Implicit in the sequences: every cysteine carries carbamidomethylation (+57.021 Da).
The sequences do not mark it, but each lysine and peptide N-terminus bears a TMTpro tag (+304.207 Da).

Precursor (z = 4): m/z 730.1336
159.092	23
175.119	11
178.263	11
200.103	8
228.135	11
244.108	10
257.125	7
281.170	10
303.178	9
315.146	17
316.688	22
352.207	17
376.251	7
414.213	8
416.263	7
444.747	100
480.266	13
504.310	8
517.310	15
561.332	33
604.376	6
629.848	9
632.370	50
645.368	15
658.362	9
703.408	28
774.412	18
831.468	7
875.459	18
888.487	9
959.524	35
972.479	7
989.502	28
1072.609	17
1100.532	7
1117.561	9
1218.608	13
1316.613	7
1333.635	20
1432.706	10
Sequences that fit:
  AQGAAQGAIWGAVVDTQNTEQTLQR: 99%
Chemical formula: C118[13C]7H202N36[15N]2O42; Theoretical neutral mass: 2916.5014 Da; Share of listed intensity explained: 71%; Source protein: Laminin subunit beta-2 (Lamb2, Q61292); Residues the ladder does not order: W10-V13
Fragment matches: 159.092 Imm-W | 175.119 y1 | 200.103 AQ internal | 228.135 GAV internal | 244.108 WG internal | 257.125 QGA internal | 303.178 y2 | 315.146 WGA internal | 376.251 b1 | 414.213 WGAV internal | 416.263 y3 | 504.310 b2 | 517.310 y4 | 561.332 b3 | 604.376 a4 | 632.370 b4 | 645.368 y5 | 703.408 b5 | 774.412 y6 | 831.468 b6 | 875.459 y7 | 888.487 b7 | 959.524 b8 | 972.479 y8-NH3 | 989.502 y8 | 1072.609 b9 | 1100.532 y9-NH3 | 1117.561 y9 | 1218.608 y10 | 1316.613 y11-NH3 | 1333.635 y11 | 1432.706 y12

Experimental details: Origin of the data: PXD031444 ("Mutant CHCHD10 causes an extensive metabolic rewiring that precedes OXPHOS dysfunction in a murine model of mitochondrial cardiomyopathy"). The sample derives from Mus musculus. Sample conditions: material: heart. Digested with trypsin. Spectra were recorded on Orbitrap Fusion Lumos using HCD fragmentation.